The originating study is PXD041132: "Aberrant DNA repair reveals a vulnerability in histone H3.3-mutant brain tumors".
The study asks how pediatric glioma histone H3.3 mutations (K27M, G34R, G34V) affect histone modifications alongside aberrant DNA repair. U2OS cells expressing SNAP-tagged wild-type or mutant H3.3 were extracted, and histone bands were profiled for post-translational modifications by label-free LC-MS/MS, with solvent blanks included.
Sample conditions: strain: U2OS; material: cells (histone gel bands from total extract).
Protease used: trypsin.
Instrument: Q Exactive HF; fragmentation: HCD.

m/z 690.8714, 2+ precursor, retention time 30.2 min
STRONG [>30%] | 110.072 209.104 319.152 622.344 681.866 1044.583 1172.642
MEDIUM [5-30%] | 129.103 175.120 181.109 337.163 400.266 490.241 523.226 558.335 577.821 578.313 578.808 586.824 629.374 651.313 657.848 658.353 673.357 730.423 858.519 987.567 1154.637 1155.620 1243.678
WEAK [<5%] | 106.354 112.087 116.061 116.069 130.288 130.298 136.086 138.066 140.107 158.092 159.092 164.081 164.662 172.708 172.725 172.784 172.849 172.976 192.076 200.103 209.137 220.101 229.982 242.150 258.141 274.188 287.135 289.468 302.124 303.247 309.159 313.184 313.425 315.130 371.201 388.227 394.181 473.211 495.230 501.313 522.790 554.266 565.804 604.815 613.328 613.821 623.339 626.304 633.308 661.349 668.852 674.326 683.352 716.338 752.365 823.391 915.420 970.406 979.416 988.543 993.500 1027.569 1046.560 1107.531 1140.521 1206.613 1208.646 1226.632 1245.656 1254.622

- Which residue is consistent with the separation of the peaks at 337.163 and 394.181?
  The interval measures 57.018 and matches glycine (G), residue mass 57.021.

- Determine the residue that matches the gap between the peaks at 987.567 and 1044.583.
  The peaks are 57.016 apart, matching glycine (G) with residue mass 57.021.

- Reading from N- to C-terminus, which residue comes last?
  R, arginine.

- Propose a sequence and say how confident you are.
  HAQGEKTAGINVR
Confidence in the match: 99%

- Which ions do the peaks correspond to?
  175.12: y1, 274.19: y2, 388.23: y3, 501.31: y4, 558.34: y5, 629.37: y6, 730.42: y7, 858.52: y8, 987.57: y9, 1044.58: y10, 522.79: y10²⁺, 1172.64: y11, 586.82: y11²⁺, 1243.68: y12, 622.34: y12²⁺, 209.10: b2, 337.16: b3, 394.18: b4, 523.23: b5, 651.31: b6, 752.37: b7, 993.50: b10, 1206.61: b12, 158.09: y1-NH3, 371.20: y3-NH3, 1027.57: y10-NH3, 1154.64: y11-H2O, 1155.62: y11-NH3, 577.82: y11-H2O²⁺, 578.31: y11-NH3²⁺, 1226.63: y12-NH3, 613.33: y12-H2O²⁺, 613.82: y12-NH3²⁺, 319.15: b3-H2O, 633.31: b6-H2O, 181.11: a2, 495.23: a5, 681.87: p-H2O²⁺, 200.10: int(AQ), 242.15: int(AGI), 315.13: int(QGE), 110.07: imm. H, 112.09: imm. R-NH3